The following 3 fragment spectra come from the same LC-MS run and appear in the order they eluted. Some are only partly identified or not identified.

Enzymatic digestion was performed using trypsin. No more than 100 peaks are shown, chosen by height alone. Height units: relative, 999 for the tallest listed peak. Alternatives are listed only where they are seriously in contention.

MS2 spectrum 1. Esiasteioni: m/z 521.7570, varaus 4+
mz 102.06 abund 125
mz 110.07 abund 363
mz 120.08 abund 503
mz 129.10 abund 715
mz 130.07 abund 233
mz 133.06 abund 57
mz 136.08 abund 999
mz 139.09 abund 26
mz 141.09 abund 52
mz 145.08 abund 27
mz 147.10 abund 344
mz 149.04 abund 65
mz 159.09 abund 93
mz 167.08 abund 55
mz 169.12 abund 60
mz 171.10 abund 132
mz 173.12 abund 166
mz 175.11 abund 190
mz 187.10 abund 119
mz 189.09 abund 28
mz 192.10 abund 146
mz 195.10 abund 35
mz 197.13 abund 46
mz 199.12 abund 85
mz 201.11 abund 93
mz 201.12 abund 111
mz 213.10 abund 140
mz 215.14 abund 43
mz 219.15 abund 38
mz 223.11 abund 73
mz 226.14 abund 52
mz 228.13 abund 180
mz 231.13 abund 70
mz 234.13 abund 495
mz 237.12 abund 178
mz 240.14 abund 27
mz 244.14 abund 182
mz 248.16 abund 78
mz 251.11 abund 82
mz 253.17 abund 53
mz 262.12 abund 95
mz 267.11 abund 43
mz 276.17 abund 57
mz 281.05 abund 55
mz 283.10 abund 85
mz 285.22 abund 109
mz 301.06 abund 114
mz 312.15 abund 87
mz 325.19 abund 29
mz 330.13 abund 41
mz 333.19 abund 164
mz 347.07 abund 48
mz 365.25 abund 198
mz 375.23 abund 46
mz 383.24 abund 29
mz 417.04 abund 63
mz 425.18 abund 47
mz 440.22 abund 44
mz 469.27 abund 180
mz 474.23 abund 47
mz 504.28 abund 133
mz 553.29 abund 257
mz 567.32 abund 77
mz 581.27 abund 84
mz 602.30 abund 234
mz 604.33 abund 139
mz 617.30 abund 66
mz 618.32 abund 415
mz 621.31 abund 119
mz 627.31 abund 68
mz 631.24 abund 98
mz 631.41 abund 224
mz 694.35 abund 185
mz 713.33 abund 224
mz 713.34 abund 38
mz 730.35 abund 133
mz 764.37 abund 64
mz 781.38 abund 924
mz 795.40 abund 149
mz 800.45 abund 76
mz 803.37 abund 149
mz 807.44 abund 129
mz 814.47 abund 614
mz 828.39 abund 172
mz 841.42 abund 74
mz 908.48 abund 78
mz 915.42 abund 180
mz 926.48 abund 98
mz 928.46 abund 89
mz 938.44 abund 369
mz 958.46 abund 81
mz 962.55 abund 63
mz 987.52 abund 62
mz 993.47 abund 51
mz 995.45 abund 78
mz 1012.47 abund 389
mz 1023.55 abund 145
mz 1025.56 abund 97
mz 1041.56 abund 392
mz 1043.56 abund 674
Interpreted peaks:
  383.24 y3+
  627.31 y5+
  828.39 y7+
  915.42 y8+
  1012.47 y9+
  958.46 b9+
  995.45 y9-NH3+
  237.12 a2+
  102.06 imm(E)
  110.07 imm(H)
  136.08 imm(Y)
Top candidate: YTTGDHIGILPSNSDEHVK selected as M+1
Chance of being right: 55%
Could also be: -

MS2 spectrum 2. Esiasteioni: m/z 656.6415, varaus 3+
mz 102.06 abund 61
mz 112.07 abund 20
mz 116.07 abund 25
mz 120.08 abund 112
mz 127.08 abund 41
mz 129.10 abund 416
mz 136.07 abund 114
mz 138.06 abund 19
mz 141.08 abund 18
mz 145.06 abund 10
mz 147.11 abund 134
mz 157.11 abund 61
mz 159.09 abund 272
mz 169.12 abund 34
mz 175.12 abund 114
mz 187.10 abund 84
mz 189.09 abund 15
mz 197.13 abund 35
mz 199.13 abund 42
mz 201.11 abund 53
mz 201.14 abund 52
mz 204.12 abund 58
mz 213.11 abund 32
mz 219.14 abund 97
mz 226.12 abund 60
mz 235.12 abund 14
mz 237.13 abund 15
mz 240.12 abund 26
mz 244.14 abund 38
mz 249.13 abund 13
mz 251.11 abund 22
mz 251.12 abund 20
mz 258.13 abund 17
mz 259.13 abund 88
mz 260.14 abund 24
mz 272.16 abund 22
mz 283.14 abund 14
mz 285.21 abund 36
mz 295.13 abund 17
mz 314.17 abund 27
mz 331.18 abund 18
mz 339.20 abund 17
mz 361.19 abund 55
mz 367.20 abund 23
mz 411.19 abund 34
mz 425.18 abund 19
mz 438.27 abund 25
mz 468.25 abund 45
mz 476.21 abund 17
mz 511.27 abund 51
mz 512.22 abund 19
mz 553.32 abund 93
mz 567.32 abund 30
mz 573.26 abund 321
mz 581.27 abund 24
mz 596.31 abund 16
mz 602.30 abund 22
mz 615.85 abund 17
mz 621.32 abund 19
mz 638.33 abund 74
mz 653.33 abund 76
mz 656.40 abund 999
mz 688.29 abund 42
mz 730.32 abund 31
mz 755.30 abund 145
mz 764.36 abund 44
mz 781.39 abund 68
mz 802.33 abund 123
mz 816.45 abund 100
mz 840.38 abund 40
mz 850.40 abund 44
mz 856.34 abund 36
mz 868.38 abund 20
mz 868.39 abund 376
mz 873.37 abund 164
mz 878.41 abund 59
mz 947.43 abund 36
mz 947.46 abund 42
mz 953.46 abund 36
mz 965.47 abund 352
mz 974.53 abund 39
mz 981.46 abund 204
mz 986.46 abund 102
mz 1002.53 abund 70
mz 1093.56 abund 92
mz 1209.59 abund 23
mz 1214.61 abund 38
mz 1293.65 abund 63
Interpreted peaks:
  175.12 y1+
  361.19 y3+
  476.21 y4+
  573.26 y5+
  688.29 y6+
  802.33 y7+
  873.37 y8+
  986.46 y9+
  425.18 b4+
  512.22 b5+
  755.30 b8+
  868.38 b9+
  981.46 b10+
  856.34 y8-NH3+
  840.38 a9+
  953.46 a10+
Top candidate: AESHSGADLIIANDPDADR selected as M+1
Chance of being right: 99%
Could also be: -
Mods: none | Formula: C80H127N25O33

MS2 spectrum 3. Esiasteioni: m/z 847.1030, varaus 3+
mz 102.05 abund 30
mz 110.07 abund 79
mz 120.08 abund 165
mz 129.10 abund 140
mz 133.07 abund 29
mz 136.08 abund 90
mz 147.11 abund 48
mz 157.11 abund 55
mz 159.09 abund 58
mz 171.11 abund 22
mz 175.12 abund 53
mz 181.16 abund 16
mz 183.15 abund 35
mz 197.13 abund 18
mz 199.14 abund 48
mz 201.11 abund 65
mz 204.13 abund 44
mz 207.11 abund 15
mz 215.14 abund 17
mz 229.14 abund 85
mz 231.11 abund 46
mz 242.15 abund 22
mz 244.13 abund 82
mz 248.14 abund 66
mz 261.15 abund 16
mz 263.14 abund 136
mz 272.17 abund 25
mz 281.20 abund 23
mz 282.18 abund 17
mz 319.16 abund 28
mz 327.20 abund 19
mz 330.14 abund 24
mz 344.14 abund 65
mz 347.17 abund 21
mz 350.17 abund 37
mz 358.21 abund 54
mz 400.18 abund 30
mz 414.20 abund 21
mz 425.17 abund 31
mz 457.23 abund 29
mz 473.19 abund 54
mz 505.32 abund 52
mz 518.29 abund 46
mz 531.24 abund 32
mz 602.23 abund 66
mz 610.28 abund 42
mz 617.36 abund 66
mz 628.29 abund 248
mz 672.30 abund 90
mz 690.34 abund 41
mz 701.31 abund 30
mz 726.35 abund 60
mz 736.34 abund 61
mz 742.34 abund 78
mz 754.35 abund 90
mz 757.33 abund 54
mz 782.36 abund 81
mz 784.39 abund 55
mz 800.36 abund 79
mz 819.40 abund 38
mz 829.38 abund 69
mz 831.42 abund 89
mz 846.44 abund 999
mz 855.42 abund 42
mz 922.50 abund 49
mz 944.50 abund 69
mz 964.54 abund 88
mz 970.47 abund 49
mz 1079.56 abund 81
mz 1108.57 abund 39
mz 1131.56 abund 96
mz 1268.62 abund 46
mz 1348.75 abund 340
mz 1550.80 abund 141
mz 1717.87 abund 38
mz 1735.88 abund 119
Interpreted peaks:
  147.11 y1+
  204.13 y2+
  319.16 y3+
  531.24 y5+
  628.29 y6+
  742.34 y7+
  855.42 y8+
  1131.56 y10+
  1268.62 y11+
  1735.88 y15+
  347.17 b3+
  610.28 y6-H2O+
  1717.87 y15-H2O+
  330.14 b3-NH3+
  672.30 b6-NH3+
  784.39 b7-H2O+
  970.47 b8-H2O+
  248.14 a2+
  282.18 internal PAL
  327.20 internal NVI
  425.17 internal PPDD
  102.05 imm(E)
  110.07 imm(H)
  120.08 imm(F)
  136.08 imm(Y)
  159.09 imm(W)
Top candidate: QFAENVIWPALHYILNPPDDGK selected as M+2
Chance of being right: 99%
Could also be: -
Mods: none | Formula: C119H173N29O33